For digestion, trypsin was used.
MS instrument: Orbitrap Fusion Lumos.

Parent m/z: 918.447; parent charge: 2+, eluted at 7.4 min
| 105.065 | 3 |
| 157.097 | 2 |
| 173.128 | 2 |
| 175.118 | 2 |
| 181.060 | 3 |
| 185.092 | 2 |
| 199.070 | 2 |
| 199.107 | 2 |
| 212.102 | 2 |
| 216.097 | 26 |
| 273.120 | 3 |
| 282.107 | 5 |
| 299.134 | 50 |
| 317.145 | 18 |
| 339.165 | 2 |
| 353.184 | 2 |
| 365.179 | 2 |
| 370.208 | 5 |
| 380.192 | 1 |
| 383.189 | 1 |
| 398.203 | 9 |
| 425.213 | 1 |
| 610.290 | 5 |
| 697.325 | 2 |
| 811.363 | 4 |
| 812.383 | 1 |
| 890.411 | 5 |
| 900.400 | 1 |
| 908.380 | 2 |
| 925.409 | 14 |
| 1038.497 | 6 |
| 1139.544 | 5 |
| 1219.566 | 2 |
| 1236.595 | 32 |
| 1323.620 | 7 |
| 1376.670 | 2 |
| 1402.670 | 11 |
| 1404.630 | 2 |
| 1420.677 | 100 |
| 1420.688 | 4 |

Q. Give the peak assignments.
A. 175.118 (y1 +R) | 425.213 (y3 +YS) | 610.290 (y5 +GQ) | 697.325 (y6 +S) | 811.363 (y7 +N) | 925.409 (y8 +N) | 1038.497 (y9 +I) | 1139.544 (y10 +T) | 1236.595 (y11 +P) | 1323.620 (y12 +S) | 1420.677 (y13 +P) | 216.097 (b2 +SQ) | 317.145 (b3 +T) | 908.380 (y8-NH3) | 1219.566 (y11-NH3) | 1402.670 (y13-H2O) | 199.070 (b2-NH3) | 299.134 (b3-H2O) | 398.203 (b4-H2O) | 157.097 (internal PS-CO) | 185.092 (internal PS) | 199.107 (internal PT) | 273.120 (internal SGQ) | 383.189 (internal PSPT)

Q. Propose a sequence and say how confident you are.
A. SQTVPSPTINNSGQYSR, probability 99%

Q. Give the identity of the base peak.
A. m/z 1420.677 is identified as y13, representing the last 13 residues (PSPTINNSGQYSR), charge 1+.

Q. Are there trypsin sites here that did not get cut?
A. There are none.